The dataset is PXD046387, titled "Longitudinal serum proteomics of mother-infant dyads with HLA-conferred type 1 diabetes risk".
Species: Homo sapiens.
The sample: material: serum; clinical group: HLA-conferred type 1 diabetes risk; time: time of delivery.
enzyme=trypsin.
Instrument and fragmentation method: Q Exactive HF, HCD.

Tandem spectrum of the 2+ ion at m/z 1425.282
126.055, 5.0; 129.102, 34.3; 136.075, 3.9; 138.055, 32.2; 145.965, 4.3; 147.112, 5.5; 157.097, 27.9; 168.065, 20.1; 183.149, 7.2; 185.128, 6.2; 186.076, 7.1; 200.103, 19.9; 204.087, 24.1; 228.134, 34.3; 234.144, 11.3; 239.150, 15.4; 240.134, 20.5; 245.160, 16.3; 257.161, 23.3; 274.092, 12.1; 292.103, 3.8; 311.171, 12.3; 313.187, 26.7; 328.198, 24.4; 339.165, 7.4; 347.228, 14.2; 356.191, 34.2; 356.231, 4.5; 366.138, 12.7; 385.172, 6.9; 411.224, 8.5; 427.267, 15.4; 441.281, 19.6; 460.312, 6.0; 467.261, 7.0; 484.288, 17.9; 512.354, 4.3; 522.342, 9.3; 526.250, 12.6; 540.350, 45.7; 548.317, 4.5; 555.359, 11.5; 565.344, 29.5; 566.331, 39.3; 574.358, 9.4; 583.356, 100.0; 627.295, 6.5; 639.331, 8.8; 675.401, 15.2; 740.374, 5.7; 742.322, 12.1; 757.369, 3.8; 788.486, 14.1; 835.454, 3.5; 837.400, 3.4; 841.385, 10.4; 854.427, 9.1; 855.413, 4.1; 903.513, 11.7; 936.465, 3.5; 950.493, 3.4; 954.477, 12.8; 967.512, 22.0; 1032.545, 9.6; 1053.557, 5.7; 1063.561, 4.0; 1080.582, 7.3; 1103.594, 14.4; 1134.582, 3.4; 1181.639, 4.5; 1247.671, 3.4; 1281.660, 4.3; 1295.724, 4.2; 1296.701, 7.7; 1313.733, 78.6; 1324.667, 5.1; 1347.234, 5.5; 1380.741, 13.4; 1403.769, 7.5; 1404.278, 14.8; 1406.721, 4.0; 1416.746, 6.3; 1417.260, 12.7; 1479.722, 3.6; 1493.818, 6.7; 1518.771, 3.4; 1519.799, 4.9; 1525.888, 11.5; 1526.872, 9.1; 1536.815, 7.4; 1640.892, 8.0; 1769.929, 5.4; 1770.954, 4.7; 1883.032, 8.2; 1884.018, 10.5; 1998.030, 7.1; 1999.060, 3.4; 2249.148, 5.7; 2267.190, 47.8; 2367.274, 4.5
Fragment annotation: 147.112 is y(1), 234.144 is y(2), 347.228 is y(3), 460.312 is y(4), 574.358 is y(5), 675.401 is y(6), 788.486 is y(7), 903.513 is y(8), 1032.545 is y(9), 1103.594 is y(10), 1313.733 is y(12), 1525.888 is y(14), 1640.892 is y(15), 1769.929 is y(16), 1883.032 is y(17), 1998.030 is y(18), 2267.190 is y(21), 1247.671 is y(23) 2+, 1347.234 is y(25) 2+, 157.097 is b(1), 228.134 is b(2), 356.191 is b(3), 484.288 is b(4), 583.356 is b(5), 967.512 is b(9), 1324.667 is b(12), 1536.815 is b(14), 1295.724 is y(12)-H2O, 1296.701 is y(12)-NH3, 2249.148 is y(21)-H2O, 339.165 is b(3)-NH3, 467.261 is b(4)-NH3, 565.344 is b(5)-H2O, 566.331 is b(5)-NH3, 835.454 is b(8)-NH3, 950.493 is b(9)-NH3, 1063.561 is b(10)-NH3, 1406.721 is b(13)-NH3, 1519.799 is b(14)-NH3, 129.102 is a(1), 328.198 is a(3), 555.359 is a(5), 1416.746 is parent-NH3 2+, 185.128 is int LA, 200.103 is int AQ, 257.161 is int QK, 356.231 is int QKV, 385.172 is int PTAD, 411.224 is int PLAE, 427.267 is int AQKV, 526.250 is int PLAED, 627.295 is int PTADLE, 639.331 is int PLAEDI
Shortlist:
  [+43.0058]-LAQKVPTADLEDVLPLAEDITNILSK (90%)
PTMs: carbamylation on the N-terminus
Chemical formula: C126H213N31O43
Share of listed intensity explained: 63%
Backbone bonds with an ion: 21 of 25
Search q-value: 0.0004
From protein: Vitamin D-binding protein (GC, P02774)
Protein positions: 239-264
Precursor neutral mass: 2848.549 Da